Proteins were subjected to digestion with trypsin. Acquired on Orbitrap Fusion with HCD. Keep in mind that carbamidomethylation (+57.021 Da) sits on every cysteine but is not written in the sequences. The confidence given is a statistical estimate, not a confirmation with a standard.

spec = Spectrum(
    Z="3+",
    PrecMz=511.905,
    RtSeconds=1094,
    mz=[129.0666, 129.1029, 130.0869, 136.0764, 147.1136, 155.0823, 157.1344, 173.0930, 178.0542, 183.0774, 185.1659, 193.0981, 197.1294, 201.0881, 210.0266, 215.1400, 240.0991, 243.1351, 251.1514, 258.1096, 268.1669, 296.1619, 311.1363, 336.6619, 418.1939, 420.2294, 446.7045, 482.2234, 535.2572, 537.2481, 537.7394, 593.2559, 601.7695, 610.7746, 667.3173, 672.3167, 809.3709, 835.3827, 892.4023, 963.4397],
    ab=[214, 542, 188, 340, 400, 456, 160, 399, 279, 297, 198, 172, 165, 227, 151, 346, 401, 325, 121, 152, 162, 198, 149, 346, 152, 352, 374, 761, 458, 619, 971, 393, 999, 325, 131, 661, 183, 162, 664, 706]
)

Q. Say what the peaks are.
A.
147.1136	y1 +K
420.2294	y3 +CL
535.2572	y4 +D
672.3167	y5 +H
336.6619	y5^2
835.3827	y6 +Y
418.1939	y6^2
892.4023	y7 +G
446.7045	y7^2
963.4397	y8 +A
482.2234	y8^2
610.7746	y10^2 +EQ
667.3173	y11^2 +L
201.0881	b2 +EA
129.1029	y1-H2O
130.0869	y1-NH3
537.2481	y9-H2O^2
537.7394	y9-NH3^2
601.7695	y10-H2O^2
183.0774	b2-H2O
296.1619	b3-H2O
173.0930	a2
129.0666	internal AG
215.1400	internal LE-CO
240.0991	internal EQ-H2O
243.1351	internal LE
258.1096	internal EQ
136.0764	imm Y

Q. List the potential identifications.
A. EALEQAGYHDCLK, very strong, 99%

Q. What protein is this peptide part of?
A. Putative thyroid hormone sulfotransferase (KsCSTR_39700, Q1PUG5, Kuenenia stuttgartiensis), residues 289 to 301.

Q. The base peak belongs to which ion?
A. At m/z 601.7695 the ion is y10-H2O^2, which denotes the last 10 residues (EQAGYHDCLK), charge 2+ after loss of water.

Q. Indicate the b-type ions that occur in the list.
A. b2.

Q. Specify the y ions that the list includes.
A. y1, y3, y4, y5, y6, y7, y8, y10 and y11.